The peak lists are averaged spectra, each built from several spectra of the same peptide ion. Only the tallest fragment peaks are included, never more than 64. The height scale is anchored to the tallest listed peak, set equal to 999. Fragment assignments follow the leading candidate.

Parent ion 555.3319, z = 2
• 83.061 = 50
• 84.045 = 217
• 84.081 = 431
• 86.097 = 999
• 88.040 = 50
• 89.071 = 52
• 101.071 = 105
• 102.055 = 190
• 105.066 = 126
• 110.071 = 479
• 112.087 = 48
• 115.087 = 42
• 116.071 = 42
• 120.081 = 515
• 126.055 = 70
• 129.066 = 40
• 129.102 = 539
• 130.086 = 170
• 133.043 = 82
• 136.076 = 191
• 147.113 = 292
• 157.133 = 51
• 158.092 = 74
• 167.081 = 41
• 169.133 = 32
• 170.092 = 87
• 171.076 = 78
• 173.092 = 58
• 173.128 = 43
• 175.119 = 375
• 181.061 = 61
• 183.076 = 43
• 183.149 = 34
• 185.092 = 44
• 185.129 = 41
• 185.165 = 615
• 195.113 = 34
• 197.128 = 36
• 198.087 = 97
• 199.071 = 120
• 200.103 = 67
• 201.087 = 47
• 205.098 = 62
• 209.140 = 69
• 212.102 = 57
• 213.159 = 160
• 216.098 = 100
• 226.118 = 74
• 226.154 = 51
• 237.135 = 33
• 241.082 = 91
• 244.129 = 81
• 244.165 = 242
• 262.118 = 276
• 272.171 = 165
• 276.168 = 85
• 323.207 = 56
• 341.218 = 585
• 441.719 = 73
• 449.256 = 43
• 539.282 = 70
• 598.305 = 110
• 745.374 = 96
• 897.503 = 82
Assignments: {"y1 +K": 147.113, "y2 +P": 244.165, "y3 +P": 341.218, "y8": 897.503, "y8²⁺": 449.256, "b2 +VI": 213.159, "y1-H2O": 129.102, "y1-NH3": 130.086, "y2-H2O": 226.154, "y3-H2O": 323.207, "a2": 185.165, "Imm-E-H2O": 84.045, "Imm-K-NH3": 84.081, "Imm-L/I": 86.097, "Imm-D": 88.040, "Imm-E": 102.055}
Suggested sequence: VIAEDKLPPK (prob. 90%)
Mods: none
Monoisotopic mass: 1108.6492 Da
Backbone bonds with an ion: 4 of 9
From protein: Multidrug resistance protein MdtF (mdtF, P37637)
Protein positions: 419-428

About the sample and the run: The sample was taken from Escherichia coli. The fragments were produced by HCD.